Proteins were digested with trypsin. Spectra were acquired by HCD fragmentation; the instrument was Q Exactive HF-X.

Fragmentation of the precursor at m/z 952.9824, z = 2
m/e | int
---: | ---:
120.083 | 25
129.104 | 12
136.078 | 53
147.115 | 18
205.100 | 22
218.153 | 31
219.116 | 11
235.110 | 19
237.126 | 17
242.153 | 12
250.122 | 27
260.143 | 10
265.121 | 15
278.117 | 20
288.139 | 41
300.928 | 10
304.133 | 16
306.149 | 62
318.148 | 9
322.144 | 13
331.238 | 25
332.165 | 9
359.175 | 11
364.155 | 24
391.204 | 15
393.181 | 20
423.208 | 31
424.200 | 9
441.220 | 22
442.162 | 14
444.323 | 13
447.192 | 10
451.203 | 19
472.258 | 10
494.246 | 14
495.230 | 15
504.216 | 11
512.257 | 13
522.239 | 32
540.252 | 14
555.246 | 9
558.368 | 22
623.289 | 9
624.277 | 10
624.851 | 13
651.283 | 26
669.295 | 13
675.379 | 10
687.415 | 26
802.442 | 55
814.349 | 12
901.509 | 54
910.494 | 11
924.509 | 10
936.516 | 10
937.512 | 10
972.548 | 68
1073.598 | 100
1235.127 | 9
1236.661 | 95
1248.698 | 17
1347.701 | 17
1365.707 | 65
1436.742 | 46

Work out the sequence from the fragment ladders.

With a charge of 2+, the precursor at m/z 952.9824 amounts to 1903.950 Da as a neutral molecule.

y series | from C-terminus | start H2O + H+ (19.018):
y1 147.115: +128.097 = K
y2 218.153: +71.038 = A
y3 331.238: +113.085 = L/I
y4 444.323: +113.085 = L/I
y5 558.368: +114.045 = N
y6 687.415: +129.047 = E
y7 802.442: +115.027 = D
y8 901.509: +99.067 = V
y9 972.548: +71.039 = A
y10 1073.598: +101.050 = T
y11 1236.661: +163.063 = Y
y12 1365.707: +129.046 = E
y13 1436.742: +71.035 = A
Whole peptide (MH+) minus the last y ion: 468.22 = a gap, not read here

b series read N-terminus first; origin at a proton (1.007):
b2 205.100: +204.093 = possibly F + G (order not shown)
b3 306.149: +101.049 = T
b5 540.252: +234.103 = possibly A + Y, or F + S, or H + P (order not shown)
b6 669.295: +129.043 = E

The complement of y 1436.742 lies 163.07 from b 306.149: Y

Combined: [gap 204.093]TYAEYTAVDENLLAK. These steps give only the mass of each gap. L is written for L/I.

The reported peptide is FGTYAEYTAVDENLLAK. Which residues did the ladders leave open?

204.093: FG, 204.090 by calculation
The whole peptide comes to 1903.920 Da, against 1903.950 measured.

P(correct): 0.99
Explained peaks: 1073.598 is y10+, 1236.661 is y11+, 972.548 is y9+, 1365.707 is y12+, 306.149 is b3+, 802.442 is y7+, 901.509 is y8+, 136.078 is Imm-Y, 1436.742 is y13+, 288.139 is b3-H2O+, 522.239 is b5-H2O+, 218.153 is y2+, 651.283 is b6-H2O+, 687.415 is y6+, 120.083 is Imm-F, 331.238 is y3+, 364.155 is internal YAE, 205.100 is b2+, 558.368 is y5+, 393.181 is internal GTYA, 451.203 is b4-H2O+, 235.110 is internal YA, 147.115 is y1+, 237.126 is internal TY-CO, 1347.701 is y12-H2O+, 304.133 is internal GTY-H2O, 265.121 is internal TY, 540.252 is b5+, 444.323 is y4+, 669.295 is b6+, 322.144 is internal GTY, 512.257 is a5+, 129.104 is y1-H2O+, 814.349 is b7-H2O+